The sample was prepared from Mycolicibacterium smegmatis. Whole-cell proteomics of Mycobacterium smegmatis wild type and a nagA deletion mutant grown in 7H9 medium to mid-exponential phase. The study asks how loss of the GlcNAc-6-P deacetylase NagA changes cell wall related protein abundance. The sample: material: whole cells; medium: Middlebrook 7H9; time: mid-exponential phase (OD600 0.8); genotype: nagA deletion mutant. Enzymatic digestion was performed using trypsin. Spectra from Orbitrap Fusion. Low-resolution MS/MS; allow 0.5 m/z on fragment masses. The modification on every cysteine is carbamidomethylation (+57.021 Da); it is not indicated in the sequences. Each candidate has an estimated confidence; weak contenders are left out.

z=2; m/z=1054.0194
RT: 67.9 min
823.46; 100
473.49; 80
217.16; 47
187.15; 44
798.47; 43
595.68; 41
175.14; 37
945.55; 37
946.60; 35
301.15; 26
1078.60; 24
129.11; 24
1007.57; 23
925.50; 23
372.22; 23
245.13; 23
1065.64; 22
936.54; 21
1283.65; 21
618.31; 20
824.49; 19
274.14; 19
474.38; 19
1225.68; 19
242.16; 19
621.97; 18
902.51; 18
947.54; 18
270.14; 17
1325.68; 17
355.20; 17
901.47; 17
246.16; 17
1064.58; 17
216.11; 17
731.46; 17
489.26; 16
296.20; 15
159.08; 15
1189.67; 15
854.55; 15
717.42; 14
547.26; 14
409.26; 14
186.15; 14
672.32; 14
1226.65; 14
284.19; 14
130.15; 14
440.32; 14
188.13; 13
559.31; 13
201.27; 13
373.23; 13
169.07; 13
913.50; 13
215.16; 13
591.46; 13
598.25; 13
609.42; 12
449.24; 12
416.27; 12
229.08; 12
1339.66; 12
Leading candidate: GQDAQPGDLFAALPGASAHGAR (very strong, 99%)
PTMs: none; Molecular formula: C90H139N29O30; Intensity explained: 30%; Bonds covered: 12 of 21; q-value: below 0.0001; Source protein: UDP-N-acetylmuramoyl-L-alanyl-D-glutamate--2,6-diaminopimelate ligase (murE, A0R021); Observed mass: 2106.024 Da; Stretches of unproven order: G1-Q2, Q5-L9, P14-A16, S17-A18, H19-G20
Peak identities: {"175.14": "y(1)", "246.16": "y(2)", "440.32": "y(4)", "598.25": "y(6)", "823.46": "y(9)", "936.54": "y(10)", "1007.57": "y(11)", "1078.60": "y(12)", "1225.68": "y(13)", "186.15": "b(2)", "301.15": "b(3)", "372.22": "b(4)", "169.07": "b(2)-NH3", "284.19": "b(3)-NH3", "355.20": "b(4)-NH3", "824.49": "y(9)+i", "1226.65": "y(13)+i"}